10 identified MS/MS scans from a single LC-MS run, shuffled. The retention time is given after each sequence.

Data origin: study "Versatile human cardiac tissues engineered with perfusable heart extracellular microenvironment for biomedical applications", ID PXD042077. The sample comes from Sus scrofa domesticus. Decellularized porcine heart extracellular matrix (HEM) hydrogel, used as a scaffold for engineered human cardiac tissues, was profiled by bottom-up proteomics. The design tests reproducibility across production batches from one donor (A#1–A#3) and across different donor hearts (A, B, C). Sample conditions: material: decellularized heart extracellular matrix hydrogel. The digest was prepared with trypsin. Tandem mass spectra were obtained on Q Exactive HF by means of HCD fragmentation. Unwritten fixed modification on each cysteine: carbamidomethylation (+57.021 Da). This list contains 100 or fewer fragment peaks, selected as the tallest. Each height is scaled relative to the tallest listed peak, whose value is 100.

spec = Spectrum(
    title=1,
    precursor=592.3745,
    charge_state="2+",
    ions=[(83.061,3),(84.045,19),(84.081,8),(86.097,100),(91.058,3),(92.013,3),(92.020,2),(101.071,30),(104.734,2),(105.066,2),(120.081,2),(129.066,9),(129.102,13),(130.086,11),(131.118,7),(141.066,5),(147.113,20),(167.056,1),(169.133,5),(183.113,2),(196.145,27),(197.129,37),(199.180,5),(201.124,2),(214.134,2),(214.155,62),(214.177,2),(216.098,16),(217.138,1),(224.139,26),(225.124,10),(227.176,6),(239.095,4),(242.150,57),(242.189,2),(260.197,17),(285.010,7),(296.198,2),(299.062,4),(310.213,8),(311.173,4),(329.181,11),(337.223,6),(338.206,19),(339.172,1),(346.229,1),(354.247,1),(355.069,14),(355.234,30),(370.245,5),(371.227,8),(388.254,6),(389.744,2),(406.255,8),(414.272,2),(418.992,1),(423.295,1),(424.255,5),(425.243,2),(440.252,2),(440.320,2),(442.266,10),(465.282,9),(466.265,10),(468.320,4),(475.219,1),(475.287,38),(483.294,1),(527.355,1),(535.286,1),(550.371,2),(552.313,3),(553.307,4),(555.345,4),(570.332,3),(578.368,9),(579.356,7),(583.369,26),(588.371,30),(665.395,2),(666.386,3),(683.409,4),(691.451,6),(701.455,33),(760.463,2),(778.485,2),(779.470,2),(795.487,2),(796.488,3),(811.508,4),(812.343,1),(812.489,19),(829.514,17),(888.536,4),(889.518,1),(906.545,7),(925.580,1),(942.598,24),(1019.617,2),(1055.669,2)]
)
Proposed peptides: {"QLLQLLSQIK": "99%"}
Labelled peaks:
  86.10 imm L/I
  214.16 a2
  242.15 b2
  475.29 y4
  701.46 y6
  355.23 b3
  588.37 y5
  101.07 a1
  583.37 p-H2O²⁺
  224.14 b2-H2O
  942.60 y8
  147.11 y1
  812.49 y7-NH3
  84.05 imm Q-NH3
  338.21 b3-NH3
  260.20 y2
  829.51 y7
  216.10 int SQ
  129.10 y1-H2O
  130.09 y1-NH3
  329.18 int LSQ
  442.27 int QLLS
  466.27 b4-NH3
  225.12 b2-NH3
  578.37 b5-H2O
  465.28 b4-H2O
  84.08 imm K-NH3
  406.26 y7-H2O²⁺
  371.23 y3-NH3
  906.55 b8-H2O
  337.22 b3-H2O
  227.18 int LL
  388.25 y3
  691.45 b6-H2O
  199.18 int LL-CO
  370.25 y3-H2O
  311.17 int LSQ-H2O
  468.32 int LLQL
  811.51 y7-H2O
  796.49 b7
  242.19 y2-H2O
  779.47 b7-NH3
  778.49 b7-H2O
  1019.62 b9-H2O
  201.12 int LS
  183.11 int LS-H2O
  925.58 y8-NH3
  483.29 b4
RT: 43.1 min

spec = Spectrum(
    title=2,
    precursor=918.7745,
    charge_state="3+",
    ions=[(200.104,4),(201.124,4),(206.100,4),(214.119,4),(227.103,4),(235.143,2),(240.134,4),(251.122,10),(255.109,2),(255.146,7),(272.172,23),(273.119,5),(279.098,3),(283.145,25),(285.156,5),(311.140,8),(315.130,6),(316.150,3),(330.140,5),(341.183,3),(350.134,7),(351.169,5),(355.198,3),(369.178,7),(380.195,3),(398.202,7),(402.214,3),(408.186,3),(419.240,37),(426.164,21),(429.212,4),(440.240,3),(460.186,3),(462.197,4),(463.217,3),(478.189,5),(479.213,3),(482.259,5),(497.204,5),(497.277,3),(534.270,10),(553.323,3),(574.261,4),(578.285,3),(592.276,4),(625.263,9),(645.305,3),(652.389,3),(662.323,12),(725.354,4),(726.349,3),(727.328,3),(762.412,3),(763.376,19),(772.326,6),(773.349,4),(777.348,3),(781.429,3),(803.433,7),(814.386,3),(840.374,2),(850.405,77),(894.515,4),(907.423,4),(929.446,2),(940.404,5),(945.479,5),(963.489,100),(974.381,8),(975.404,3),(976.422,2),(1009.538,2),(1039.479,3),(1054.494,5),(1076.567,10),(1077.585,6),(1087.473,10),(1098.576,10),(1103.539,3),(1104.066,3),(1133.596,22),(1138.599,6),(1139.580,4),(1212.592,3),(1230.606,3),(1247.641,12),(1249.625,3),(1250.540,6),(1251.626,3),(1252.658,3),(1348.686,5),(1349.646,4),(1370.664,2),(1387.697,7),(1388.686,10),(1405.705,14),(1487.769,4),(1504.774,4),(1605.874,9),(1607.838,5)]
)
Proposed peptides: {"FYDAQFSDLYVGTNGIISTQDFPR": "99%"}
Labelled peaks:
  963.49 y8
  850.41 y7
  419.24 y3
  283.15 a2
  272.17 y2
  1133.60 y10
  426.16 b3
  763.38 y6
  1405.71 y13
  1247.64 y11
  662.32 y5
  1388.69 y13-NH3
  1087.47 b9
  1076.57 y9
  534.27 y4
  625.26 b5
  311.14 b2
  974.38 b8
  1387.70 y13-H2O
  350.13 int YDA
  255.15 y2-NH3
  1250.54 b10
  772.33 b6
  315.13 int DAQ
  330.14 int GTNG
  497.20 b4
  1348.69 y12
  285.16 int NGI
  273.12 int GTN
  945.48 y8-H2O
  200.10 int AQ
  1504.77 y14
  462.20 int DAQF
  201.12 int IS
  1230.61 y11-NH3
  279.10 int YD
  463.22 int FSDL
  316.15 int SDL
  479.21 int SDLY
  645.31 y5-NH3
  402.21 y3-NH3
  255.11 int GTN-H2O
RT: 46.7 min

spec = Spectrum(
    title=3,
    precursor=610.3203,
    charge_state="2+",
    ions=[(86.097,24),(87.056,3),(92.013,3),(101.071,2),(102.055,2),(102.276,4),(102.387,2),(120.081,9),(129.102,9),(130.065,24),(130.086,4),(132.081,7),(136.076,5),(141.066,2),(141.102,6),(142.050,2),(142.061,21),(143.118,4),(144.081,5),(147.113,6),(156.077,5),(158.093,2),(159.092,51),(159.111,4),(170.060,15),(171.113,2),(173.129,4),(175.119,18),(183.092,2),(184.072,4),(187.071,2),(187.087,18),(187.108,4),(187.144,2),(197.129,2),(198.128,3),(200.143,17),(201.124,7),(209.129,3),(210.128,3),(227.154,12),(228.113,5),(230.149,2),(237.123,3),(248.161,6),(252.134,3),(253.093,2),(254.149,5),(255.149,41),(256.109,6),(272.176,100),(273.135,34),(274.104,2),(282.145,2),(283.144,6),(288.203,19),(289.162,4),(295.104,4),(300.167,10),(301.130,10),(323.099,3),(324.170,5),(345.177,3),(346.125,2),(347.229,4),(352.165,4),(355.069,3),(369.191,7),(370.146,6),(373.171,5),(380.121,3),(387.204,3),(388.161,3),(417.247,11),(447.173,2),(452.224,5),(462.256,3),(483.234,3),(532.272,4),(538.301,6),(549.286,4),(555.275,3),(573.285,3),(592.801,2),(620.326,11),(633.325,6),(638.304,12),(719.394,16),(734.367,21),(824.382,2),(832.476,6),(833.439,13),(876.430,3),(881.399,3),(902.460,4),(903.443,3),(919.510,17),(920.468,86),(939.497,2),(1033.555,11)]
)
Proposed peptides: {"WISVTTDEIR": "99%"}
Labelled peaks:
  272.18 a2
  920.47 y8
  159.09 imm W
  86.10 imm L/I
  734.37 y6
  288.20 y2
  175.12 y1
  833.44 y7
  417.25 y3
  1033.56 y9
  300.17 b2
  369.19 b3-H2O
  201.12 int IS
  633.33 y5
  452.22 y8-NH3²⁺
  159.11 int SV-CO
  187.11 int SV
  532.27 y4
  173.13 int IS-CO
  902.46 y8-H2O
  903.44 y8-NH3
  387.20 b3
  102.06 imm E
  346.13 int TDE
  447.17 int TTDE
  158.09 y1-NH3
RT: 37.9 min

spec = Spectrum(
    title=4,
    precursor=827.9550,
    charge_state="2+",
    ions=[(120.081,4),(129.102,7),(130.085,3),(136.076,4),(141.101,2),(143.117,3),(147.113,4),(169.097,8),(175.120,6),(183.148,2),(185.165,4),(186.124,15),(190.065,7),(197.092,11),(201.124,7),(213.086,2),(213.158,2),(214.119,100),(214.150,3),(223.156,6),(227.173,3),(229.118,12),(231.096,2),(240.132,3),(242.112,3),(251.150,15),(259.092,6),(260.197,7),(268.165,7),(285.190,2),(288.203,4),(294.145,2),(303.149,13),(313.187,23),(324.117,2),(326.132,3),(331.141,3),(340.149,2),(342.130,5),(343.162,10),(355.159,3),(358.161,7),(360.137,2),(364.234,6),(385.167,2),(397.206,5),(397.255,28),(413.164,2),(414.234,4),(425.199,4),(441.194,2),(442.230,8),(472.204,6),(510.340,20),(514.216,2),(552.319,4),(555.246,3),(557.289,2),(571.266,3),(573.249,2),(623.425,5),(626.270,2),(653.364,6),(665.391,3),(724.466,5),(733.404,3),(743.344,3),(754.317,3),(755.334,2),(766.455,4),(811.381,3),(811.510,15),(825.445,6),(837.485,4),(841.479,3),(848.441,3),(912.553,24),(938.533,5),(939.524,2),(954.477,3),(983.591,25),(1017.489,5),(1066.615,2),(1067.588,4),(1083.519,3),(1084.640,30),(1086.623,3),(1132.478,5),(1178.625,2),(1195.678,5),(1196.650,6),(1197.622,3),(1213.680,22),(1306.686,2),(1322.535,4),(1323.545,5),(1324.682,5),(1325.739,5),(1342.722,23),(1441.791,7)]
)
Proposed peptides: {"VNVEETATSTILHIK": "99%"}
Labelled peaks:
  214.12 b2
  1084.64 y10
  397.26 y3
  983.59 y9
  912.55 y8
  1342.72 y12
  313.19 b3
  1213.68 y11
  510.34 y4
  251.15 int LH
  811.51 y7
  186.12 a2
  229.12 int VE
  197.09 b2-NH3
  343.16 int NVE
  442.23 b4
  1441.79 y13
  129.10 y1-H2O
  201.12 int VE-CO
  358.16 int VEE
  260.20 y2
  223.16 int LH-CO
  1196.65 y11-NH3
  472.20 int NVEE
  364.23 int ILH
  259.09 int EE
  1195.68 y11-H2O
  623.43 y5
  724.47 y6
  147.11 y1
  414.23 a4
  425.20 b4-NH3
  130.09 y1-NH3
  227.17 int IL
  285.19 a3
  231.10 int ET
  213.09 int ET-H2O
  340.15 int VEE-H2O
RT: 38.0 min

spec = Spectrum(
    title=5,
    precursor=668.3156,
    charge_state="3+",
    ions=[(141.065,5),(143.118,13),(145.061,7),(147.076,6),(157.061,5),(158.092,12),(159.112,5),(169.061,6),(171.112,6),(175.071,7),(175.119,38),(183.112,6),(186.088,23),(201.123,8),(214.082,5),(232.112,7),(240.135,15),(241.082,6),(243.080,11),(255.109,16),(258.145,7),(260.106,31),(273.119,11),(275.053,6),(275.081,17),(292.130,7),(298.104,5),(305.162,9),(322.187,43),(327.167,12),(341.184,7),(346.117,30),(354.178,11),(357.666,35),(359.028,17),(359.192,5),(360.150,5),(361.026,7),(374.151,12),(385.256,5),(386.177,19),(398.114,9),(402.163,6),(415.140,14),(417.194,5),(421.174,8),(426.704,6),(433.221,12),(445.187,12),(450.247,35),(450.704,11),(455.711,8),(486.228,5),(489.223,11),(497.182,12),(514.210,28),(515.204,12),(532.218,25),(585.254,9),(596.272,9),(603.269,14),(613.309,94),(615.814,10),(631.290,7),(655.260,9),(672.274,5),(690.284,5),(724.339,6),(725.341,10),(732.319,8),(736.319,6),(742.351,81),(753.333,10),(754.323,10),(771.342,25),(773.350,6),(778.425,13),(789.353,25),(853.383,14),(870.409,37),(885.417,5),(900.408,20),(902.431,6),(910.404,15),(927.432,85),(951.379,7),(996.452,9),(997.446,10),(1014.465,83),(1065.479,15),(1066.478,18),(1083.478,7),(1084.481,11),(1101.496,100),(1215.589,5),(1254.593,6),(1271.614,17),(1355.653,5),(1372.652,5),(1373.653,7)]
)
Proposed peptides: {"VCNASVTGLSSGQEYQFR": "99%"}
Labelled peaks:
  1101.50 y9
  613.31 y4
  927.43 y7
  1014.47 y8
  742.35 y5
  322.19 y2
  175.12 y1
  870.41 y6
  450.25 y3
  260.11 b2
  346.12 int CNA
  514.21 b5-H2O
  789.35 b8
  771.34 b8-H2O
  532.22 b5
  186.09 int NA
  275.08 int CN
  255.11 int NAS-H2O
  240.14 int ASV-H2O
  910.40 y7-NH3
  853.38 y6-NH3
  143.12 int GL-CO
  445.19 b4
  433.22 y3-NH3
  158.09 y1-NH3
  374.15 b3
  273.12 int NAS
  997.45 y8-NH3
  305.16 y2-NH3
  996.45 y8-H2O
  201.12 int VT
  455.71 y7-NH3²⁺
  421.17 int QEY
  175.07 int SS
  292.13 int YQ
  631.29 b6
  145.06 int SG
  232.11 a2
  1373.65 y12 iso1
  1083.48 y9-H2O
  258.15 int ASV
  147.08 int SS-CO
  724.34 y5-H2O
  426.70 y6-H2O²⁺
  183.11 int VT-H2O
  402.16 int SGQE
  171.11 int GL
  157.06 int SS-H2O
  885.42 b9-NH3
  417.19 a4
  359.19 int ASVT
  360.15 int SSGQ
  1372.65 y12
RT: 36.5 min

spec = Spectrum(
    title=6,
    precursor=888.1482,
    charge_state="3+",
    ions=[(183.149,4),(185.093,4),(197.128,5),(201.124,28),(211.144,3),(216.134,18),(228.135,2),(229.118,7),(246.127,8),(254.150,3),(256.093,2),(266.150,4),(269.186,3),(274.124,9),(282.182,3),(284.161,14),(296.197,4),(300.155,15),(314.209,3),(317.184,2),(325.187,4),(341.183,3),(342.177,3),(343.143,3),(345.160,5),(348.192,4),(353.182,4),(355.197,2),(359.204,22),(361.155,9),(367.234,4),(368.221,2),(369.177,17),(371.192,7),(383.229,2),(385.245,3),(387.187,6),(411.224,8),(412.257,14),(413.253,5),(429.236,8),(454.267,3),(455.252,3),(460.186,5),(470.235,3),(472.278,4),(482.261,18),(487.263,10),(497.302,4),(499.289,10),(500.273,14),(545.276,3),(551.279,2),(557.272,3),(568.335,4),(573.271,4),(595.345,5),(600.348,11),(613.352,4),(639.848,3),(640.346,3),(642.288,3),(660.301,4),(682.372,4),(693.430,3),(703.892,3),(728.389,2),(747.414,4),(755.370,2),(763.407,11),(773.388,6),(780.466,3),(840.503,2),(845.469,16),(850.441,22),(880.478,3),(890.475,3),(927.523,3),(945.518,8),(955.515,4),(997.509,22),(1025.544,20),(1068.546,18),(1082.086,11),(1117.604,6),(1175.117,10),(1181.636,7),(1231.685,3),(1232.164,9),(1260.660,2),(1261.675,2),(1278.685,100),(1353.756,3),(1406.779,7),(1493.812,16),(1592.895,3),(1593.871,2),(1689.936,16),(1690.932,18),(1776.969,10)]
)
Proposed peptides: {"SLLDALCISPVSKPLAFSYLQPSR": "99%"}
Labelled peaks:
  1278.69 y11
  201.12 b2
  359.20 y3
  850.44 y7
  997.51 y8
  1025.54 y18²⁺
  216.13 int SK
  1690.93 y15 iso1
  482.26 b5-H2O
  1068.55 y9
  845.47 y15²⁺
  1689.94 y15
  1493.81 y13
  300.16 int LDA
  284.16 int SPV
  412.26 int PVSK
  500.27 b5
  763.41 y6
  1082.09 y19²⁺
  600.35 y5
  1776.97 y16
  1175.12 y21²⁺
  487.26 y4
  274.12 int LC
  361.16 int CIS
  945.52 y17²⁺
  429.24 b4
  246.13 int LC-CO
  411.22 b4-H2O
  1406.78 y12
  229.12 int LD
  371.19 int SPVS
  1181.64 y10
  773.39 b7
  1117.60 y20²⁺
  595.35 b6-H2O
  345.16 int ALC
  460.19 int DALC
  197.13 int PV
  472.28 a5
  613.35 b6
  183.15 int PL-CO
  266.15 int SPV-H2O
  747.41 y13²⁺
  185.09 int SP
  296.20 b3-H2O
  342.18 y3-NH3
  314.21 b3
  282.18 int PLA
  211.14 int PL
  703.89 y12²⁺
  640.35 y11²⁺ iso1
  639.85 y11²⁺
  1592.90 y14
  470.24 y4-NH3
  880.48 y16-NH3²⁺
  343.14 int CIS-H2O
  755.37 b7-H2O
RT: 47.1 min

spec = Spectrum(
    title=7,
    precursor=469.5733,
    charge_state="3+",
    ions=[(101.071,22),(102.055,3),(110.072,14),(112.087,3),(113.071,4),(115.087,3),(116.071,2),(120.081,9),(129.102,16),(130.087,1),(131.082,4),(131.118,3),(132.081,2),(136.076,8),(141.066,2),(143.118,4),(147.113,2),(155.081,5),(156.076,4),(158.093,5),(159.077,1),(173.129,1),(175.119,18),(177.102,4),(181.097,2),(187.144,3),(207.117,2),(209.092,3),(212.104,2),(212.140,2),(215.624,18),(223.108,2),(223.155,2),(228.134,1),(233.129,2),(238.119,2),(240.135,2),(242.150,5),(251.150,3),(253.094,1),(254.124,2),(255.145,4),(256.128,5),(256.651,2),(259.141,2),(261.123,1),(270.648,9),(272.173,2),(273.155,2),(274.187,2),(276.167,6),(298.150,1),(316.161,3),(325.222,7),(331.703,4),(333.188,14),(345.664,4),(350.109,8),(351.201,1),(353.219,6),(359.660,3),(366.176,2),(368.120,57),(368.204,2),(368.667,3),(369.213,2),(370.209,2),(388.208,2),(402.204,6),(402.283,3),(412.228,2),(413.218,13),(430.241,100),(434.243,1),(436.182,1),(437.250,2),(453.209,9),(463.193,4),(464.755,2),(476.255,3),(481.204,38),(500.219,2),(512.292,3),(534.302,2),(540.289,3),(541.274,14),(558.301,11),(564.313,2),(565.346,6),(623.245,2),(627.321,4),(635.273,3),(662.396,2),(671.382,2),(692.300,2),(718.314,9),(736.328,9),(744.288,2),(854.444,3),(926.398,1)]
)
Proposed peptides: {"DDHIPGTLQPGTR": "99%"}
Labelled peaks:
  430.24 y4
  368.12 b3
  481.20 b4
  101.07 imm Q
  215.62 y4²⁺
  175.12 y1
  333.19 y3
  110.07 imm H
  541.27 y5-NH3
  413.22 y4-NH3
  558.30 y5
  718.31 b7-H2O
  270.65 y5-H2O²⁺
  736.33 b7
  453.21 a4
  350.11 b3-H2O
  276.17 y2
  155.08 int PG
  256.13 int PGT
  242.15 int LQ
  158.09 y1-NH3
  131.08 int GT-CO
  463.19 b4-H2O
  635.27 b6
  540.29 y5-H2O
  316.16 y3-NH3
  251.15 int HI
  359.66 b7-H2O²⁺
  368.67 b7²⁺
  112.09 imm R-NH3
  238.12 int PGT-H2O
  259.14 y2-NH3
  366.18 int DHI
  141.07 int GT-H2O
  671.38 y6
  223.16 int HI-CO
  369.21 int IPGT
  412.23 y4-H2O
  159.08 int GT
  253.09 int DH
RT: 32.3 min

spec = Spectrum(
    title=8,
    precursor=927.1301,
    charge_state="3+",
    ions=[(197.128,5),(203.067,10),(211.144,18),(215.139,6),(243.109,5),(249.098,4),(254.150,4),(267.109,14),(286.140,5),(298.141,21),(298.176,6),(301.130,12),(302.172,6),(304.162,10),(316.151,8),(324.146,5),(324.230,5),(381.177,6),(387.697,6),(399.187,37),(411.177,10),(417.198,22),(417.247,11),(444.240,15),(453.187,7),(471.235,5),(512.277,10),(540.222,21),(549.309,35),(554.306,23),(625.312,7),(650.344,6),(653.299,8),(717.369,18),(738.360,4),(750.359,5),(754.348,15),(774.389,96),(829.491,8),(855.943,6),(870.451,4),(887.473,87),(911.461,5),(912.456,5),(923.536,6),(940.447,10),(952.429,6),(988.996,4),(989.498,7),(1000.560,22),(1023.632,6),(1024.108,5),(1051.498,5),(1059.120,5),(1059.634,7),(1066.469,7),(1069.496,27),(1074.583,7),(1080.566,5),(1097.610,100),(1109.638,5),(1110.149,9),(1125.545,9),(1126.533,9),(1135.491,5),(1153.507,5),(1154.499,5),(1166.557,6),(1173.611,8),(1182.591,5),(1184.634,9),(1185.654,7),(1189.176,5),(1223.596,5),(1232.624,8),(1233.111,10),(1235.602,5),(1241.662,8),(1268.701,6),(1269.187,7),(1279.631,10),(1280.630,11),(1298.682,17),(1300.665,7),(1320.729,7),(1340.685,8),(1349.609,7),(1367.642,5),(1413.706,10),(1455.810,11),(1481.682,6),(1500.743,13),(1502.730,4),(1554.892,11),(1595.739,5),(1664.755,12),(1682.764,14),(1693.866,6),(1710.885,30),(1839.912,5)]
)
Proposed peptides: {"DSITISWHEPLSDGGSPILGYHIER": "99%"}
Labelled peaks:
  1097.61 y9
  774.39 y6
  887.47 y7
  399.19 b4-H2O
  549.31 y9²⁺
  1710.89 y16
  1069.50 b9
  554.31 y4
  1000.56 y8
  417.20 b4
  298.14 b3-H2O
  540.22 int SWHE
  211.14 int PL
  717.37 y5
  1298.68 y12
  444.24 y7²⁺
  1682.76 b16
  267.11 int HE
  1500.74 y14
  1664.76 b16-H2O
  301.13 int YH
  1280.63 y23-NH3²⁺
  417.25 y3
  411.18 int SWH
  1279.63 b11
  940.45 b8
  512.28 b5-H2O
  203.07 b2
  1413.71 y13
  304.16 y2
  1125.55 y20²⁺
  1184.63 y10
  316.15 b3
  1232.62 y22²⁺
  1241.66 y11
  453.19 int WHE
  989.50 y18²⁺ iso1
  855.94 y16²⁺
  1166.56 b10
  387.70 y6²⁺
  1693.87 y16-NH3
  1481.68 b13
  298.18 int PLS
  215.14 int IT
  302.17 int SIT
  324.15 int WH
  471.24 int LGYH
  912.46 a8
  1595.74 b15
  911.46 y17-H2O²⁺
  197.13 int IT-H2O
  1223.60 y22-H2O²⁺
  1839.91 y17
  324.23 int PIL
  249.10 int HE-H2O
  989.00 y18²⁺
  870.45 y7-NH3
RT: 42.0 min

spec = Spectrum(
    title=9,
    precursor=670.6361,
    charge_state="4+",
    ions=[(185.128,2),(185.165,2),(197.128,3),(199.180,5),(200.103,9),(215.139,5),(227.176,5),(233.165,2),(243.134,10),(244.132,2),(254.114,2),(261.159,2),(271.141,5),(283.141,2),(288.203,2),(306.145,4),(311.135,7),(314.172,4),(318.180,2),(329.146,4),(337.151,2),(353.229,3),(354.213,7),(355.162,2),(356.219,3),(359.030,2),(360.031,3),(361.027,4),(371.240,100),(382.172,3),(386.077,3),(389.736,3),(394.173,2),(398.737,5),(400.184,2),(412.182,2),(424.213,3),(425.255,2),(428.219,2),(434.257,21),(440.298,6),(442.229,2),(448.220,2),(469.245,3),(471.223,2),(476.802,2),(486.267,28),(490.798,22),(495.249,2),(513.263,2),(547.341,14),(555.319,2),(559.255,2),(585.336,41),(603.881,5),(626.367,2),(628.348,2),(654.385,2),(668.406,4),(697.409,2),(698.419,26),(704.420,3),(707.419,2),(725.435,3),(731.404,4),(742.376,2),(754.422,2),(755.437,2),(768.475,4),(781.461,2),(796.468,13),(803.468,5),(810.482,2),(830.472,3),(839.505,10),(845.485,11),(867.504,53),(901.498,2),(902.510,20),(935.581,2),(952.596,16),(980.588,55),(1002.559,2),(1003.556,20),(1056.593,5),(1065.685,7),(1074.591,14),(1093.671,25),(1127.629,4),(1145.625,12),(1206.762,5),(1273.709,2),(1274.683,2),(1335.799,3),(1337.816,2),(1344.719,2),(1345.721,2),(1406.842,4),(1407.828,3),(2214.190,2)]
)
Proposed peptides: {"GLLRPSTAALLLEAQAATGFLVDPVR": "99%"}
Labelled peaks:
  371.24 y3
  980.59 b10
  867.50 b9
  585.34 y5
  486.27 y4
  698.42 y6
  1093.67 b11
  490.80 b10²⁺
  434.26 b9²⁺
  902.51 y8
  1003.56 y9
  952.60 a10
  547.34 b11²⁺
  1074.59 y10
  796.47 b8
  1145.63 y11
  845.49 y7
  243.13 int LE
  839.51 a9
  200.10 int AQ
  354.21 y3-NH3
  311.14 int EAQ-H2O
  1065.69 a11
  440.30 b4
  603.88 b12²⁺
  271.14 int AQA
  199.18 int LL-CO
  398.74 b8²⁺
  803.47 b16²⁺
  1056.59 y10-H2O
  227.18 int LL
  1206.76 b12
  215.14 int LE-CO
  768.48 a8
  668.41 b13²⁺
  329.15 int EAQ
  1127.63 y11-H2O
  306.15 int TGF
  314.17 int LEA
  1406.84 b14
  1335.80 b13
  469.25 y4-NH3
  356.22 int LLE
  830.47 b17-NH3²⁺
  353.23 y3-H2O
  389.74 b8-H2O²⁺
  197.13 int PV
  725.44 b7
  400.18 int EAQA
  628.35 y12-H2O²⁺
  442.23 int LEAQ
  707.42 b7-H2O
  233.17 int FL-CO
  261.16 int FL
  318.18 int GFL
  1345.72 y13 iso1
  1344.72 y13
  425.26 b9-H2O²⁺
  185.13 int AL
RT: 48.7 min

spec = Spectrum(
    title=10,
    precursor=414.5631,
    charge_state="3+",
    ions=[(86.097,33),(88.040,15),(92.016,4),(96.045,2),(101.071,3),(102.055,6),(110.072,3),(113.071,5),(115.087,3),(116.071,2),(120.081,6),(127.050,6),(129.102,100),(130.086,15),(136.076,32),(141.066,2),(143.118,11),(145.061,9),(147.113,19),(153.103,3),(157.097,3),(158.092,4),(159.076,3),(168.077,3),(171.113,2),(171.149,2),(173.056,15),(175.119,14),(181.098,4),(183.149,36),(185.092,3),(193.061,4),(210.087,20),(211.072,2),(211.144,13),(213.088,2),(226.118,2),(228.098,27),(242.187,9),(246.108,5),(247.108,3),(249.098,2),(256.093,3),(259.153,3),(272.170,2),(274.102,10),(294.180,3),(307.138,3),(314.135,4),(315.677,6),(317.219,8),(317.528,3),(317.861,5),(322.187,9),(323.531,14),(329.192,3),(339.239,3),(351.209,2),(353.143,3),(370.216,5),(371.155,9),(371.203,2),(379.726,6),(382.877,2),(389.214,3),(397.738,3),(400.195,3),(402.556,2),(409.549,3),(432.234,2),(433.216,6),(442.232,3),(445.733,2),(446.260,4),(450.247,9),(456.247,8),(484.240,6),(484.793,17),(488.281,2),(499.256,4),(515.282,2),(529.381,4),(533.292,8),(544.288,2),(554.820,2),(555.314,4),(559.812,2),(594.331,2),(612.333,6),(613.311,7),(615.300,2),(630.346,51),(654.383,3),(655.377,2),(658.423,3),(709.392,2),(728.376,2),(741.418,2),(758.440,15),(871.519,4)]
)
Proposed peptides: {"DGTPLKPSEGIK": "99%"}
Labelled peaks:
  129.10 y1-H2O
  630.35 y6
  86.10 imm L/I
  147.11 y1
  484.79 y9²⁺
  758.44 y7
  130.09 y1-NH3
  173.06 b2
  88.04 a1
  323.53 y9³⁺
  274.10 b3
  371.16 b4
  145.06 a2
  242.19 y2-H2O
  317.22 y3
  533.29 y5
  456.25 a5
  315.68 y6²⁺
  102.06 imm E
  379.73 y7²⁺
  612.33 b6
  484.24 b5
  246.11 a3
  555.31 y11-NH3²⁺
  871.52 y8
  314.14 int PSE
  446.26 y4
  256.09 b3-H2O
  442.23 int KPSE
  339.24 int PLK
  353.14 b4-H2O
  554.82 y11-H2O²⁺
  594.33 b6-H2O
  515.28 y5-H2O
  709.39 b7
  741.42 y7-NH3
RT: 29.9 min